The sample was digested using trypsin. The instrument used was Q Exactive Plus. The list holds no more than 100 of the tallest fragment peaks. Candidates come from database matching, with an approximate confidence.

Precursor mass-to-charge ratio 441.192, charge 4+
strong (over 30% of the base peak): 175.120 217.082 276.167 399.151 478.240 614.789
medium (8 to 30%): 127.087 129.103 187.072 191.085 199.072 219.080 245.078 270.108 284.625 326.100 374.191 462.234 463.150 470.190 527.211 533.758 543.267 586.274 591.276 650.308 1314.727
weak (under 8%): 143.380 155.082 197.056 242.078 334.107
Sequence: M(+15.99)ADEAGSEAHREGETR
Assignment confidence: high
Modified residues: oxidation on M1; Theoretical neutral mass: 1760.7384 Da; Share of listed intensity explained: 83%; Bond coverage: 11 of 15; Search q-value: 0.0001; Neutral mass: 1760.739 Da
Peak labels: 155.082 (b2-64), 175.120 (y1), 187.072 (AD internal), 191.085 (a2), 199.072 (SE-18 internal), 217.082 (SE internal), 219.080 (b2), 245.078 (DE internal), 270.108 (b3-64), 276.167 (y2), 334.107 (b3), 374.191 (y6^2), 399.151 (b4-64), 462.234 (y4), 463.150 (b4), 470.190 (b5-64), 478.240 (y8^2), 527.211 (b6-64), 533.758 (y9-18^2), 586.274 (y10^2), 591.276 (y5), 614.789 (y11^2), 650.308 (y12^2)